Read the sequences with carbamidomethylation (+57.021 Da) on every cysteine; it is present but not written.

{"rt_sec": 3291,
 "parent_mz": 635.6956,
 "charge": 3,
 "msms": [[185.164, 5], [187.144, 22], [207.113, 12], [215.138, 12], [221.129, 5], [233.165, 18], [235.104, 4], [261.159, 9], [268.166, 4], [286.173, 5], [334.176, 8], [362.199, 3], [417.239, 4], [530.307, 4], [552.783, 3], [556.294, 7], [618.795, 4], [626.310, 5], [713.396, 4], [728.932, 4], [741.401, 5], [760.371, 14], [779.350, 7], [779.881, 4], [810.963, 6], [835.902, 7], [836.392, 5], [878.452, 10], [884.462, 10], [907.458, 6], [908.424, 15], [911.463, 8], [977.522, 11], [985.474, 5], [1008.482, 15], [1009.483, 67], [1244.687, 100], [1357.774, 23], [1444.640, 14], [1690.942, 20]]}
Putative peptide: TLAYVLPAVVHINNQPR - 0.99
Elemental formula: C87H141N25O23
Theoretical neutral mass: 1904.0632 Da
Matched intensity: 46%
Bond coverage: 8 of 16
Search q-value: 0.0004
Source protein: RNA helicase (DmRH5, Q8MZI3)
Residues: 208-224
Species: Drosophila melanogaster
Neutral mass: 1904.065 Da
Residues the ladder does not order: T1-L2, P7-V9, I12-R17
Fragment assignments: 741.40 = y6, 878.45 = y7, 977.52 = y8, 1244.69 = y11, 1357.77 = y12, 728.93 = y13²⁺, 1690.94 = y15, 215.14 = b2, 286.17 = b3, 268.17 = b3-H2O, 530.31 = b5-H2O, 187.14 = a2, 334.18 = int AYV

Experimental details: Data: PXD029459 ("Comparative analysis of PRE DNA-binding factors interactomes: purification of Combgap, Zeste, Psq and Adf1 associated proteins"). The sample material stems from Drosophila melanogaster. Recorded for this sample: strain: S2 cells; material: nuclear extract; extract: immunoprecipitation eluate. Proteins were digested with trypsin. MS used: Orbitrap Fusion Lumos.